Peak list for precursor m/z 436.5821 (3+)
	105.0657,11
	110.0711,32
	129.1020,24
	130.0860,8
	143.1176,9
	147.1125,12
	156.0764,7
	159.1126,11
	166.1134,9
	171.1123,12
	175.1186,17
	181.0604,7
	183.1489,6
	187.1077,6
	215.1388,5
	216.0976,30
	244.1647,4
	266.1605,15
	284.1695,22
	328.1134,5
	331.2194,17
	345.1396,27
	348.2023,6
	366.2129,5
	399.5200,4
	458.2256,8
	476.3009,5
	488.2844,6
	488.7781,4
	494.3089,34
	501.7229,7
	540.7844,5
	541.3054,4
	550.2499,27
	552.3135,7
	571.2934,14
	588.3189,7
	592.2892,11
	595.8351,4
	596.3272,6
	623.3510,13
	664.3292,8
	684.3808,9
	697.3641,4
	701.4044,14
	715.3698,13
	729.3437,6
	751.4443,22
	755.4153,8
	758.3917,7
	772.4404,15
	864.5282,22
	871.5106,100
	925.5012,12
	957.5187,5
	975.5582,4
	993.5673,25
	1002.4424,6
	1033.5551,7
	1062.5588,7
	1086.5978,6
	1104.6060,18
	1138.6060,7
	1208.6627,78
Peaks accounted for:
y1 +K: 147.1125
y2 +H: 284.1695
y4 +PL: 494.3089
y5 +E: 623.3510
y6 +K: 751.4443
y7 +L: 864.5282
y8 +E: 993.5673
y10 +SQ: 1208.6627
b2 +VS: 187.1077
y1-18: 129.1020
y1-17: 130.0860
y2-18: 266.1605
y8-18: 975.5582
y8-18^2: 488.2844
y8-17^2: 488.7781
y9-17: 1104.6060
y9-18^2: 552.3135
y10-18^2: 595.8351
y10-17^2: 596.3272
a2: 159.1126
internal-SQE: 345.1396
internal-PLH: 348.2023
internal-SQEL: 458.2256
imm H: 110.0711
ID: VSQELKEPLHK [high]
Modified residues: none | Calculated monoisotopic mass: 1306.7245 Da | Precursor mass error: -0.0 ppm | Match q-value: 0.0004

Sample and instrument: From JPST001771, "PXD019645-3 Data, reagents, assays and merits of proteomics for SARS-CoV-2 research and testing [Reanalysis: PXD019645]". The protein sample was treated with trypsin for digestion. Analysis was carried out on Orbitrap Fusion Lumos.